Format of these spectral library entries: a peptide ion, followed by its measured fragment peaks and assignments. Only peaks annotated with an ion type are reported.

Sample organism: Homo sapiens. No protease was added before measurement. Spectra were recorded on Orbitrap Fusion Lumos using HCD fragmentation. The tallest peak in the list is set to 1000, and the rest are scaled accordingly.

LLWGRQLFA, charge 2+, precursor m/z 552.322
- 877.468[1000] y7+
- 199.180[424] a2+
- 691.388[298] y6+
- 120.081[265] Imm-F
- 867.520[226] b7+
- 159.092[196] Imm-W
- 227.175[154] b2+
- 237.123[120] y2+
- 754.435[94] b6+
- 990.551[92] y8+
- 839.524[90] a7+
- 439.237[70] y7++
- 430.724[60] y7-NH3++
- 377.721[28] b6++
- 528.267[26] internal-WGRQ
- 400.210[21] internal-WGR
- 634.364[19] y5+
- 860.449[18] y7-NH3+
- 261.160[16] internal-LF
- 233.165[16] internal-LF-CO
Est. probability: 0.99

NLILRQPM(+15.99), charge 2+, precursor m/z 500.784
- 660.349[1000] y5+
- 200.139[969] a2+
- 773.434[955] y6+
- 228.134[406] b2+
- 709.435[358] y6-CH4SO+
- 596.351[294] y5-CH4SO+
- 547.266[255] y4+
- 341.218[225] b3+
- 263.106[194] y2+
- 738.463[79] b6+
- 199.180[73] internal-LI-CO
- 610.403[60] b5+
- 483.267[44] y4-CH4SO+
- 166.053[42] y1+
- 387.220[39] y6++
- 643.321[36] y5-NH3+
- 383.276[36] internal-ILR
- 227.175[33] internal-LI
- 756.412[32] y6-NH3+
- 323.208[32] b3-H2O+
- 373.153[30] y3-H2O+
- 511.334[26] internal-ILRQ
- 199.108[24] y2-CH4SO+
- 226.118[20] internal-QP
- 324.191[18] b3-NH3+
- 374.138[18] y3-NH3+
- 886.517[17] y7+
Est. probability: 0.99

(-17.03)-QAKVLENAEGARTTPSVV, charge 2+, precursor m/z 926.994
- 1443.744[1000] y14+
- 1330.659[961] y13+
- 410.240[926] b4+
- 1201.617[889] y12+
- 887.495[476] y9+
- 1016.538[470] y10+
- 1087.577[439] y11+
- 392.229[328] b4-H2O+
- 401.240[328] y4+
- 382.245[316] a4+
- 523.324[293] b5+
- 1452.745[252] b14+
- 652.363[220] b6+
- 819.428[201] b8-H2O+
- 495.330[194] a5+
- 1542.811[192] y15+
- 868.953[189] b17++ M+1
- 155.081[166] a2+
- 311.172[166] b3+
- 818.920[159] b16++
- 868.455[144] b17++
- 1435.732[135] b14-H2O+ M+1
- 284.160[126] internal-PSV
- 185.092[116] internal-PS
- 1425.743[112] y14-H2O+
- 759.440[111] y7+
- 266.150[100] internal-PSV-H2O
- 830.470[94] y8+
- 859.447[89] b17-H2O++
- 1434.734[80] b14-H2O+
- 917.989[78] parent-H2O++
- 726.883[77] b14++
- 187.108[74] internal-SV
- 1251.654[73] b12+ M+1
- 1250.645[69] b12+
- 749.378[67] b7-NH3+
Est. probability: 0.99